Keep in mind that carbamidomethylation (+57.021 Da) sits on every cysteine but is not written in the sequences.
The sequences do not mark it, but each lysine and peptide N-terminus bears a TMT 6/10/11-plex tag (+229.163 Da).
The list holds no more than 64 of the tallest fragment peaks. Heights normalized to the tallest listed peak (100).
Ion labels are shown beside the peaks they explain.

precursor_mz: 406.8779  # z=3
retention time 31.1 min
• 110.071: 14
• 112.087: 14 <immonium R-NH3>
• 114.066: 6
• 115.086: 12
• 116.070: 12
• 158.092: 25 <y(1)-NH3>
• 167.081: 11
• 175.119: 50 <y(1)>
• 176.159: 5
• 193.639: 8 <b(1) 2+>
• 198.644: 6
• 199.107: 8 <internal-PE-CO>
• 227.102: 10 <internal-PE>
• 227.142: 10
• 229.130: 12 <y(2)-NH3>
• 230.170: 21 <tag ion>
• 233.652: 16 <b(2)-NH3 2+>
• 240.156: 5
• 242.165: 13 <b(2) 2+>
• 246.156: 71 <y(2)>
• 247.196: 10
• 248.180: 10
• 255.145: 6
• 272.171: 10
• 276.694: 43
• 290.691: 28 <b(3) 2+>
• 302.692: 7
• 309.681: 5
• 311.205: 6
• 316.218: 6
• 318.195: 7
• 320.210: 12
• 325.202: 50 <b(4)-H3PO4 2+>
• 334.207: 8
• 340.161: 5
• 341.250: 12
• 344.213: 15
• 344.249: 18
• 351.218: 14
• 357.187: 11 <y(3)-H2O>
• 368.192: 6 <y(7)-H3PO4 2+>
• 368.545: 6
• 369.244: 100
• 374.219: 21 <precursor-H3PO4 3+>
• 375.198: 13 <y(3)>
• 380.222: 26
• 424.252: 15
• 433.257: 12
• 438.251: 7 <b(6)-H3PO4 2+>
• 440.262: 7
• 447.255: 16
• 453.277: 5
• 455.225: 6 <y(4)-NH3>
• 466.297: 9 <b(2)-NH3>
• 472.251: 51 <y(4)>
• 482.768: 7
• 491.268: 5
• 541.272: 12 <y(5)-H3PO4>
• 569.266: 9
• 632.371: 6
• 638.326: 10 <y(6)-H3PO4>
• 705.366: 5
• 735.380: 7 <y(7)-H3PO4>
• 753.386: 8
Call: RPPS[Phospho]PEAR (0.99)
PTMs: phosphorylation on S4; Explained intensity: 49%; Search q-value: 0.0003; Source protein: Metaxin-1 (MTX1, Q13505); Residues: 84-91; Protein's organism: Homo sapiens; Order not fixed by the main ion series: none

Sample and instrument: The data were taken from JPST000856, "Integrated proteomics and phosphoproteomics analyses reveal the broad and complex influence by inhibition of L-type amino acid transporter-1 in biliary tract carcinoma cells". The sample was taken from Homo sapiens. Experimental condition: strain: KKU-213; material: biliary tract cancer cells; extract: IMAC phosphopeptide enrichment. Protease for the digest: trypsin. Measured on Q Exactive.